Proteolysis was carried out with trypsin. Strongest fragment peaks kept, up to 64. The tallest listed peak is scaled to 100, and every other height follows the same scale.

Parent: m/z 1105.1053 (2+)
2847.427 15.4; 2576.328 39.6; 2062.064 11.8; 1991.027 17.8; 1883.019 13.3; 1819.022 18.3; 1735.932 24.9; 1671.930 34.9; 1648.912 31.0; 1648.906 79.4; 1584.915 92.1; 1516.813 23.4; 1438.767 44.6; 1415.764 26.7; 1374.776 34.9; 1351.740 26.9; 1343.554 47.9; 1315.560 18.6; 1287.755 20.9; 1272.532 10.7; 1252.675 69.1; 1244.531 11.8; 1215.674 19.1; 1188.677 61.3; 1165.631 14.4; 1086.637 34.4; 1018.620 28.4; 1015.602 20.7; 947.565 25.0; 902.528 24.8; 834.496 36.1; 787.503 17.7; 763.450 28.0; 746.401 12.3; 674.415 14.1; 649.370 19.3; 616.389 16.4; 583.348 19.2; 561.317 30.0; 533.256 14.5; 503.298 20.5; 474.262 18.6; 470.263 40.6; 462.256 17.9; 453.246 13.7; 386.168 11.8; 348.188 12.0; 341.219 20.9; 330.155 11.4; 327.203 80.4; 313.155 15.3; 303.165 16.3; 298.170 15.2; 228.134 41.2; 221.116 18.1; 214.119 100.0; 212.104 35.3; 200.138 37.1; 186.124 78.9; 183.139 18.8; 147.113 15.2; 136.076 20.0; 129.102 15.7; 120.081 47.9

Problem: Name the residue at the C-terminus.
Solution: The residue is arginine (R).

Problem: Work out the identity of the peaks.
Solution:
- b2, 214.119
- y16-CH4SO, 1584.915
- b3, 327.203
- a2, 186.124
- y12, 1252.675
- y12-CH4SO, 1188.677
- imm. F, 120.081
- y14, 1438.767
- y8, 834.496
- y14-CH4SO, 1374.776
- y16, 1648.912
- y10, 1018.620
- y7, 763.450
- y13, 1351.740
- y9, 947.565
- y17, 1735.932
- y5, 503.298
- y18-CH4SO, 1819.022
- y6, 616.389
- y11, 1165.631
- y18, 1883.019

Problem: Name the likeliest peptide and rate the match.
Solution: NVIFSPLSVSM(ox)ALAFLSLGAR 99%

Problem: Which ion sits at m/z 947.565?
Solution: The ion at m/z 947.565 is y9, corresponding to the last 9 residues (LAFLSLGAR), charge 1+.

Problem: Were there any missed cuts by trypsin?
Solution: Zero.

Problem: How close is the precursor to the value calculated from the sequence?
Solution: Against the calculated m/z of 1105.1061, the error is -0.7 ppm.